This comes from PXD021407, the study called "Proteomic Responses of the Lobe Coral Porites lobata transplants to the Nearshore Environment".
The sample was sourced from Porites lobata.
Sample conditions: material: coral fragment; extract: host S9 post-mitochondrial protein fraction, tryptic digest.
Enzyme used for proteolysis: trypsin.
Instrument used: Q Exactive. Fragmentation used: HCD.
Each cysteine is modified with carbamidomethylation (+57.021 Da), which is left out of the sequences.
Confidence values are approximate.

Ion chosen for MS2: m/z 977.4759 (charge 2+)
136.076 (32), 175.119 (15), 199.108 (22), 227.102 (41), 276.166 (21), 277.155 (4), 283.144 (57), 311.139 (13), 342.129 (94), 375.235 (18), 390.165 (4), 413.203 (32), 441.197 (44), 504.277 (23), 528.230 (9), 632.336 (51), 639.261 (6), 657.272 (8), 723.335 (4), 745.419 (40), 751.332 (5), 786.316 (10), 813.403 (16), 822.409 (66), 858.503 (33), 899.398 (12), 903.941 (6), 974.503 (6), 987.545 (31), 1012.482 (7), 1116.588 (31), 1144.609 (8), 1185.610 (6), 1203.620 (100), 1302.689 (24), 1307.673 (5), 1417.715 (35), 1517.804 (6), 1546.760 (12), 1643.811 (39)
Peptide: FYPEDVSEELIQEVTR
Chance of being right: 0.99
Close rivals: -
Chemical formula: C87H132N20O31; Explained intensity: 90%; Bond coverage: 15 of 15; Order not shown by the fragments: none
Fragment annotation: 175.119 [y1], 276.166 [y2], 375.235 [y3], 504.277 [y4], 632.336 [y5], 745.419 [y6], 858.503 [y7], 987.545 [y8], 1116.588 [y9], 1203.620 [y10], 1302.689 [y11], 1417.715 [y12], 1546.760 [y13], 1643.811 [y14], 822.409 [y14²⁺], 903.941 [y15²⁺], 311.139 [b2], 751.332 [b6], 1185.610 [y10-H2O], 813.403 [y14-H2O²⁺], 283.144 [a2], 723.335 [a6], 199.108 [internal-PE-CO], 227.102 [internal-PE], 342.129 [internal-PED], 390.165 [internal-YPE], 441.197 [internal-PEDV], 528.230 [internal-PEDVS], 657.272 [internal-PEDVSE], 136.076 [Y immonium]